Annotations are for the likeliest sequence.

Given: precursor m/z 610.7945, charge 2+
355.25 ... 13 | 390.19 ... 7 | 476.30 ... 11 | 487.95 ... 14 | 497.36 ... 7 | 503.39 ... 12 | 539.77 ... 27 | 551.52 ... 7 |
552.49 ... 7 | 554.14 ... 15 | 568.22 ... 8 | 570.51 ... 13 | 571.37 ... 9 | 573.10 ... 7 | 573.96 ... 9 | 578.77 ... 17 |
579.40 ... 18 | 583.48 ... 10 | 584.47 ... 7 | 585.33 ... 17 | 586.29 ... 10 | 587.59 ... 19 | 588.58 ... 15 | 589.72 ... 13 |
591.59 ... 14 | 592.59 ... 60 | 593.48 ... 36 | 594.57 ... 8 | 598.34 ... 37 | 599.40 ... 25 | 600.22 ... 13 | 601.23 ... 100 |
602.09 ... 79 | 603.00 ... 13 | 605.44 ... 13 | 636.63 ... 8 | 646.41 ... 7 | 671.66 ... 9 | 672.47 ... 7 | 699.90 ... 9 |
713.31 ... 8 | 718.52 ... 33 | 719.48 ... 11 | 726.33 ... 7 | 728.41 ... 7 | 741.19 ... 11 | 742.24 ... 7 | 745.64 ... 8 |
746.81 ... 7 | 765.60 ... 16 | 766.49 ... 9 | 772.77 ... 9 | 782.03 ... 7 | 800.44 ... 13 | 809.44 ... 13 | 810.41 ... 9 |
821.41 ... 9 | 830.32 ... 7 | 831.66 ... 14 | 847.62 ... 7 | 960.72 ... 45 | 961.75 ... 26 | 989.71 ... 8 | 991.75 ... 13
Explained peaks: 476.30 y4; 605.44 y5 +E; 718.52 y6 +L; 831.66 y7 +L; 960.72 y8 +E; 390.19 b3 +LM(+15.99)E; 503.39 b4 +L; 745.64 b6 +LE; 989.71 b8 +DE; 719.48 y6 M+1; 961.75 y8 M+1
Sequence: LM(+15.99)ELLEDEGR (firm)
Modifications: oxidation on M2
Chemical formula: C50H85N13O20S
Calculated mass: 1219.5755 Da
Error: -0.8 ppm
Explained intensity: 18%
Backbone bonds with an ion: 6 of 9
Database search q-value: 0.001
Measured neutral mass: 1219.574 Da

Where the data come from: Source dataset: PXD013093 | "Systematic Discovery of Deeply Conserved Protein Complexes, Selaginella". In terms of species, the sample is from Selaginella moellendorffii. Sample details: run type: fraction series; material: green tissue; extract: native protein extract, size exclusion chromatography; fraction: SEC fraction 12. The peptides result from digestion with trypsin. The instrument in this experiment was Orbitrap Fusion Lumos. MS2 resolution: low (0.5 m/z tolerance).